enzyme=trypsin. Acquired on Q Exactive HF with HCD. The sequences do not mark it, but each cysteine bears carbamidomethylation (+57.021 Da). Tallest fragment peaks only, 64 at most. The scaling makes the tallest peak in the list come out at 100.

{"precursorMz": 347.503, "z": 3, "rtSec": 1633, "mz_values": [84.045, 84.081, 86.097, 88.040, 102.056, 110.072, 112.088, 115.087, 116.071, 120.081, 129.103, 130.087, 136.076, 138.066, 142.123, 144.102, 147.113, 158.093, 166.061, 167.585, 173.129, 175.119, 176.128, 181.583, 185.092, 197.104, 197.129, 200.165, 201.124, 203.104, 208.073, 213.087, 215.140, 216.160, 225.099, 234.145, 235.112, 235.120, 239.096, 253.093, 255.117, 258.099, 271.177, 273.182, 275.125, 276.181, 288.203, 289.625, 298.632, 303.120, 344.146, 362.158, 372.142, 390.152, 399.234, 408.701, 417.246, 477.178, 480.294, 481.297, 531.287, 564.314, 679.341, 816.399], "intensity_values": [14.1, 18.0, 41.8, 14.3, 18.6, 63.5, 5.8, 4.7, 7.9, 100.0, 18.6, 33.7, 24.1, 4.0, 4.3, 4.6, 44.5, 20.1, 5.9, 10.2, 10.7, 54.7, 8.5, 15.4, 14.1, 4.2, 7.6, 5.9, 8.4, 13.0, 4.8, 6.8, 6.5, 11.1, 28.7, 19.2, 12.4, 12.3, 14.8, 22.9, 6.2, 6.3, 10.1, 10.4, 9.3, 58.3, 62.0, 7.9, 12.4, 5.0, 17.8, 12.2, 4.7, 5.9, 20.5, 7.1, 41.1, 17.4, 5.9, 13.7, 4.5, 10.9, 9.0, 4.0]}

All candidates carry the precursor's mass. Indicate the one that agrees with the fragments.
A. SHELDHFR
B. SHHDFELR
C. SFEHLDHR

Answer: B
Number of matched b and y ions: 4 for A, 11 for B and 2 for C.

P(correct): 99%
Assigned peaks:
immonium E-H2O 84.045
immonium L/I 86.097
immonium D 88.040
immonium E 102.056
immonium H 110.072
immonium R-NH3 112.088
immonium F 120.081
y1-NH3 158.093
y1 175.119
b3 2+ 181.583
a2 197.104
b2 225.099
b4 2+ 239.096
internal-HD 253.093
y2-NH3 271.177
internal-HH 275.125
y2 288.203
b3-H2O 344.146
b3 362.158
internal-HHD 390.152
y3-H2O 399.234
y6 2+ 408.701
y3 417.246
y4 564.314
y5 679.341
y6 816.399